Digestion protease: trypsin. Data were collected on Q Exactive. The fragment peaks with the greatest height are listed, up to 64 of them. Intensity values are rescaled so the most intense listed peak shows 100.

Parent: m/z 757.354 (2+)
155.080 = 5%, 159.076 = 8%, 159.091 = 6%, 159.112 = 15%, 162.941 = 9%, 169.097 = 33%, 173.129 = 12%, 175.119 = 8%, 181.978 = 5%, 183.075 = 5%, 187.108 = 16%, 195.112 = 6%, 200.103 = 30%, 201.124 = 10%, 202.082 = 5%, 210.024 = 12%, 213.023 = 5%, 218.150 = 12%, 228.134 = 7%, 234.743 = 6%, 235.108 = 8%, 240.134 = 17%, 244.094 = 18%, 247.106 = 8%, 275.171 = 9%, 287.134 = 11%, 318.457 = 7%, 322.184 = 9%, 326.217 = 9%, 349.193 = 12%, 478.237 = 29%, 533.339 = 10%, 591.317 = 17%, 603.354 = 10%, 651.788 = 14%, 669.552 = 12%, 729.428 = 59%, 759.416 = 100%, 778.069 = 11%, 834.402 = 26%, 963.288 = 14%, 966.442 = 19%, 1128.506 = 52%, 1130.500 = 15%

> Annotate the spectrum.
{"y9": 1128.506, "b2-H2O": 169.097, "y4": 478.237, "y7": 834.402, "y5": 591.317, "b3-H2O": 240.134, "b2": 187.108, "a2": 159.112, "y2": 218.150, "y3": 349.193, "int. SAQ": 287.134, "y2-NH3": 201.124}

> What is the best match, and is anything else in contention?
VSAQYMNEIEMAK [firm]

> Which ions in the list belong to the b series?
b2.

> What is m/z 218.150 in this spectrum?
m/z 218.150 is due to y2, that is, the last 2 residues (AK), charge 1+.